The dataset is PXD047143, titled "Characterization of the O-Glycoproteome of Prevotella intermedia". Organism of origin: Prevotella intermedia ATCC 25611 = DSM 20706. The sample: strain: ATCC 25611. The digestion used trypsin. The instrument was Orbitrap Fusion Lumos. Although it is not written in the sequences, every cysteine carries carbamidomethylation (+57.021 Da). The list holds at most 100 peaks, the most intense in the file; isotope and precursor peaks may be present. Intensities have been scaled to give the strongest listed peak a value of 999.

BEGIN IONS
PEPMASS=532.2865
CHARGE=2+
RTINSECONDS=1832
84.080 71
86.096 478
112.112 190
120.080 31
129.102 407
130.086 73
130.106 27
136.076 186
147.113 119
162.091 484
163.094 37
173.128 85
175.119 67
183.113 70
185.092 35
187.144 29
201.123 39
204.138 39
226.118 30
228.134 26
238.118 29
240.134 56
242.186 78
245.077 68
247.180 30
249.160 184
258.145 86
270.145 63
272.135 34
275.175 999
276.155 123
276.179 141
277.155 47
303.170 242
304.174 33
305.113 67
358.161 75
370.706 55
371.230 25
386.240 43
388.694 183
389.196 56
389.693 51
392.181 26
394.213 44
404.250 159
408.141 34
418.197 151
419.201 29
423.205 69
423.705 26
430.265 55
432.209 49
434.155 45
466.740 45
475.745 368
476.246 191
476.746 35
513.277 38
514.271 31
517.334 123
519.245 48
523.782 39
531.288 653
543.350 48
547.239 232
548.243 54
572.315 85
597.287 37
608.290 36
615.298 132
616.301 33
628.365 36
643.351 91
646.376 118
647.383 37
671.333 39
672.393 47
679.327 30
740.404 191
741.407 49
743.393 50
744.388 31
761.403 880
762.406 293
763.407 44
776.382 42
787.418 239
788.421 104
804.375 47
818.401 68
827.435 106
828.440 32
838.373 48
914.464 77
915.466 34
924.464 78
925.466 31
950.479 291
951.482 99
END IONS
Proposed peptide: [+26.0157]-IYDEIKEK [less likely]
Observed mass: 1062.558 Da
Fragment matches: y(1) = 147.11; y(2) = 276.16; y(3) = 404.25; y(4) = 517.33; y(5) = 646.38; y(6) = 761.40; y(7) = 924.46; b(2) = 303.17; b(3) = 418.20; b(4) = 547.24; y(1)-H2O = 129.10; y(1)-NH3 = 130.09; y(2)-H2O = 258.15; y(3)-H2O = 386.24; y(5)-H2O = 628.37; y(6)-H2O = 743.39; a(1) = 112.11; a(2) = 275.18; a(4) = 519.25; internal-IK = 242.19; internal-DE = 245.08; internal-DEI = 358.16; internal-EIK = 371.23; internal-YDE = 408.14; Imm-K-NH3 = 84.08; Imm-L/I = 86.10; Imm-Y = 136.08; y(1)-H2O isotope = 130.11; a(2) isotope = 276.18; y(2) isotope = 277.16; b(2) isotope = 304.17; b(3) isotope = 419.20; b(4) isotope = 548.24; y(5) isotope = 647.38; y(6) isotope = 762.41; y(6) 2nd isotope = 763.41; y(7) isotope = 925.47